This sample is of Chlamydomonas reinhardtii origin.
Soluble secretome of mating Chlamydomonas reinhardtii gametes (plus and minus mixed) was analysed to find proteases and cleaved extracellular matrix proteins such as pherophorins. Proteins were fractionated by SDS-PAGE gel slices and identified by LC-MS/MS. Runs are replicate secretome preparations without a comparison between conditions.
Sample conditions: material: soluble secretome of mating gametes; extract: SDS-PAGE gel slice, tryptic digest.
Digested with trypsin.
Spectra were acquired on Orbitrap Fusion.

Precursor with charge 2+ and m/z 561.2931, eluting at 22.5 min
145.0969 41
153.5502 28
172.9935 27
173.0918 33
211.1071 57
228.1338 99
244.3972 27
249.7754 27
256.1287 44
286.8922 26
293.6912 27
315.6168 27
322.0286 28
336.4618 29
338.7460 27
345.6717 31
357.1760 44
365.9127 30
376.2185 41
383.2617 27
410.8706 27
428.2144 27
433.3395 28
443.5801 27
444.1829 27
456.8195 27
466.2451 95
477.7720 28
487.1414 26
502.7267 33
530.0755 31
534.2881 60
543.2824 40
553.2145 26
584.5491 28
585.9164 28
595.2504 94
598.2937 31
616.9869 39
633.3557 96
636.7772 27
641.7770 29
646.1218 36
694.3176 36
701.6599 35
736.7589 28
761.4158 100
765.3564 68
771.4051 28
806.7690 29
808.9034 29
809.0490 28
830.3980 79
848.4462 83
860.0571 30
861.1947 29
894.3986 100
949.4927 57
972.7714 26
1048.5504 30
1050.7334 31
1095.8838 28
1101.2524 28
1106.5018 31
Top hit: ATTSGAVSAAASK (almost certain, 99%)
Modified residues: none
Formula: C45H80N14O19
Calculated mass: 1120.5724 Da
Error: -0.7 ppm
Matched intensity: 29%
Bond coverage: 6 of 12
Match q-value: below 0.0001
Protein: Uncharacterized protein (CHLRE_06g263250v5, A0A2K3DMT2)
Protein positions: 2876-2888
Taxon: Chlamydomonas reinhardtii
Precursor neutral mass: 1120.572 Da
Ions assigned: a2 at 145.0969, b2 at 173.0918, int. GAV at 228.1338, b3-H2O at 256.1287, y4 at 376.2185, y11-H2O++ at 466.2451, y6 at 534.2881, y7 at 633.3557, y9 at 761.4158, y10 at 848.4462, y11 at 949.4927